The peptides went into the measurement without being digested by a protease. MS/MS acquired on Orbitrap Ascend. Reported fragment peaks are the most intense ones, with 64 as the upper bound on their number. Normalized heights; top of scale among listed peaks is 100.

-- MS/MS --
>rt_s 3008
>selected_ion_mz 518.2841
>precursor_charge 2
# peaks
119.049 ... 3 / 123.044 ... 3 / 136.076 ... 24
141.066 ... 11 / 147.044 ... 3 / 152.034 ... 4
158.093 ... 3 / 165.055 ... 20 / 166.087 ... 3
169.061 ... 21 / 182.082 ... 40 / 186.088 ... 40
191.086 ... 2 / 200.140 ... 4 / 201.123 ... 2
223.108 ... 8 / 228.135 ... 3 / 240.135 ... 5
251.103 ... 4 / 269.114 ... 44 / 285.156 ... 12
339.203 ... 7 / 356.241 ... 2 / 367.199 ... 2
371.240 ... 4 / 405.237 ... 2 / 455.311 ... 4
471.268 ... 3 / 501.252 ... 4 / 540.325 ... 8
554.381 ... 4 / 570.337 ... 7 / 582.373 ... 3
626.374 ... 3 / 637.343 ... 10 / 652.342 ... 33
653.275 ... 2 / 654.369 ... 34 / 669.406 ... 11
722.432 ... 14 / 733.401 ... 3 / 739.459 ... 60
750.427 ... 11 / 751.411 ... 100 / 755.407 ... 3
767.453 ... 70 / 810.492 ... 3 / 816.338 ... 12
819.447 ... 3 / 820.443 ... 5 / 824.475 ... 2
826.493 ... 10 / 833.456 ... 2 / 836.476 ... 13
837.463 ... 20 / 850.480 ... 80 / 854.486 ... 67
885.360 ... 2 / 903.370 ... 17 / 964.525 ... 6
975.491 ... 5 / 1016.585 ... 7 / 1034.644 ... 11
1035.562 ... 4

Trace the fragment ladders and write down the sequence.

The precursor appears at m/z 518.2841 with charge 2+; its neutral mass is 1034.554 Da.

Here is the y series, read from the C-terminus and starting from water plus a proton (19.018):
y1 182.082: +163.064 = Y
y2 269.114: +87.032 = S
y? 652.342: +383.228 = a stretch that the mass alone does not identify
y? 751.411: +99.069 = V
y? 850.480: +99.069 = V
y? 964.525: +114.045 = N
Gap between the last y ion and the whole peptide (MH+): 71.04 = A

Starting from a proton (1.007), the b series reads from the N-terminus:
b2 186.088: +185.081 = a gap (could be A + N, or G + Q, in either order)
b3 285.156: +99.068 = V
b5 540.325: +255.169 = a gap (could be R + V, in either order)
b6 654.369: +114.044 = N
b7 767.453: +113.084 = L/I
b8 854.486: +87.033 = S
The whole peptide (MH+ - H2O) lies 163.06 above the last b ion, matching Y

Joining the ladders at b 540.325 and y 652.342: 156.10 = R

Matched peptide: ANVVRNISY. Calculated mass: 1034.551 Da. Telling L from I takes more than these masses.

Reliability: 99%
Assigned peaks: immonium Y (136.076); a2 (158.093); b2-17 (169.061); y1 (182.082); b2 (186.088); internal NI-28 (200.140); internal IS (201.123); internal NI (228.135); y2-18 (251.103); y2 (269.114); b3 (285.156); b4-17 (367.199); internal RNIS (471.268); b5 (540.325); a6 (626.374); b6-17 (637.343); y5 (652.342); b6 (654.369); y6-18 (733.401); a7 (739.459); b7-17 (750.427); y6 (751.411); b7 (767.453); a8 (826.493); y7-17 (833.456); b8-18 (836.476); b8-17 (837.463); y7 (850.480); b8 (854.486); y8 (964.525); p (1035.562)